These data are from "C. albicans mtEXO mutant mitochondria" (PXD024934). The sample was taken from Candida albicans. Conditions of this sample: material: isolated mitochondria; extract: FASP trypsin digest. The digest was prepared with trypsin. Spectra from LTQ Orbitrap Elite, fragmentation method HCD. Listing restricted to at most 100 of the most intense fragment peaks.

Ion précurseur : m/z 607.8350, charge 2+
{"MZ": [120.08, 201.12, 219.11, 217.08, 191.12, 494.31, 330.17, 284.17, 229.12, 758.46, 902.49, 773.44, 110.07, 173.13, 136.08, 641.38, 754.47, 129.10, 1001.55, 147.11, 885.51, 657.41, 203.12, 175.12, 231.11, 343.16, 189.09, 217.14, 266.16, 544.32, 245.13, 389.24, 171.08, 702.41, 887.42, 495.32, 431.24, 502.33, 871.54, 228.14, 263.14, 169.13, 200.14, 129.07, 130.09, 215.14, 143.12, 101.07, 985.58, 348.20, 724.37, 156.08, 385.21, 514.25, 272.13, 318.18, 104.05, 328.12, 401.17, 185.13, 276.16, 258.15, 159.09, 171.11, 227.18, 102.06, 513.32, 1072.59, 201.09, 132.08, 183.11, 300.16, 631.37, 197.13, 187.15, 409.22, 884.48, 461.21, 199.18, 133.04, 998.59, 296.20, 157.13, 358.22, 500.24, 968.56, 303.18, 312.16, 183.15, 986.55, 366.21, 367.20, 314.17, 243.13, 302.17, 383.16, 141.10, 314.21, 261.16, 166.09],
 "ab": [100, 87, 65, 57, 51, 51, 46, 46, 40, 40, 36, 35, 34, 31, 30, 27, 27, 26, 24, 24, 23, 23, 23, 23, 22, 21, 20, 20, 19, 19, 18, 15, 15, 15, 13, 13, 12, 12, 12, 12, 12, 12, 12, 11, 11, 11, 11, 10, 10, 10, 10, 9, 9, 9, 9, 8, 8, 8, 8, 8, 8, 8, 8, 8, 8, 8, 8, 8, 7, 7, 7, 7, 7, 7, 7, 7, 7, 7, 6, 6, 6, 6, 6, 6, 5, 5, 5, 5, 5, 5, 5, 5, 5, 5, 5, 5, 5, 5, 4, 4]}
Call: TDLMLFPIHK
P(correct): 0.99
Elemental formula: C57H91N13O14S
Precursor error: +2.1 ppm
Organism: Candida albicans
Observed mass: 1213.655 Da
Ions assigned:
y1+	147.11
y2+	284.17
y4+	494.31
y5+	641.38
y6+	754.47
y7+	885.51
y8+	998.59
b2+	217.08
b3+	330.17
b4+	461.21
y1-H2O+	129.10
y1-NH3+	130.09
y2-H2O+	266.16
b3-H2O+	312.16
a2+	189.09
a3+	302.17
int(PIH)	348.20
int(LML)	358.22
imm. M	104.05
imm. H	110.07
imm. F	120.08
Probably mixed in: DLNLTLIQQR, 2+, precursor 607.35. Ions: y1+ 175.12, b2+ 229.12, y2+ 303.18, b3+ 343.16, y3+ 431.24, y4+ 544.32, y5+ 657.41, y6+ 758.46, y7+ 871.54, y8+ 985.58